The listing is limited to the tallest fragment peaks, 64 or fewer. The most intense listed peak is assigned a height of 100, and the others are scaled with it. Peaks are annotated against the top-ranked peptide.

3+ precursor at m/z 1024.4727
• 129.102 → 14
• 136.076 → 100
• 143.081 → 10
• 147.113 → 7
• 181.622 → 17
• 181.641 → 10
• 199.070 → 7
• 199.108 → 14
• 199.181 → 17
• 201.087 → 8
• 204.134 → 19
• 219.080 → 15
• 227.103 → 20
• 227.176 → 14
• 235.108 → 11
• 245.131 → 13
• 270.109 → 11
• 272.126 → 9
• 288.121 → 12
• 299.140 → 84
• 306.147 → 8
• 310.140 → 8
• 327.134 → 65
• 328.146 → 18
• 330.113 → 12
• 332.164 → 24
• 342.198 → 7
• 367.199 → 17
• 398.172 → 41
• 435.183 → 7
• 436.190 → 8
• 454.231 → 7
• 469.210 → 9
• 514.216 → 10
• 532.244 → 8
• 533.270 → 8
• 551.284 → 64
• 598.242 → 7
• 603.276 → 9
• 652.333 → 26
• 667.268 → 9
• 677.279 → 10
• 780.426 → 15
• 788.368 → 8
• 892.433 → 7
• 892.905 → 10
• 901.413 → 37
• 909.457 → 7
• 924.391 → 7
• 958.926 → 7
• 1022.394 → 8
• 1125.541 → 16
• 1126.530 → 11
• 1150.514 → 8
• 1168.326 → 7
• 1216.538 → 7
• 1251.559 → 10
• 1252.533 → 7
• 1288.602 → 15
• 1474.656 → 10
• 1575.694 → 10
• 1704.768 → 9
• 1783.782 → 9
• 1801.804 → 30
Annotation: y1 +K (147.113) | y2 +G (204.134) | y3 +Y (367.199) | y4 +S (454.231) | y5 +P (551.284) | y6 +T (652.333) | y7 +K (780.426) | y8 +E (909.457) | y10 +SE (1125.541) | y11 +Y (1288.602) | y13 +GE (1474.656) | y14 +T (1575.694) | y14^2 (788.368) | y15 +E (1704.768) | y16 +P (1801.804) | y16^2 (901.413) | y17^2 +D (958.926) | b2 +YY (327.134) | b3 +A (398.172) | b4 +A (469.210) | b5 +E (598.242) | b16 (1783.782) | y1-18 (129.102) | y5-18 (533.270) | y8-17 (892.433) | y16-17^2 (892.905) | b6-18 (667.268) | a2 (299.140) | int. AA (143.081) | int. TP (199.108) | int. LI-28 (199.181) | int. AE (201.087) | int. SM (219.080) | int. PE (227.103) | int. LI (227.176) | int. YA (235.108) | int. ML (245.131) | int. AES-18 (270.109) | int. AAE (272.126) | int. AES (288.121) | int. YAA (306.147) | int. SML (332.164) | int. PETGE (514.216) | int. PETGEY (677.279) | imm. Y (136.076)
Putative peptide: YYAAESMLILDPETGEYSEEKTPSYGK, 99%
Elemental formula: C137H203N29O49S; Monoisotopic mass: 3070.4005 Da; Bonds covered: 19 of 26; Residues whose order the peaks leave open: S6-L10, G15-E16, S18-E19

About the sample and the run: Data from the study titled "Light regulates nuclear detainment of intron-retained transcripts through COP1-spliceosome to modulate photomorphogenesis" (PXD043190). The sample was taken from Arabidopsis thaliana. Proteins were digested with trypsin. Instrument and fragmentation method: Orbitrap Fusion, HCD.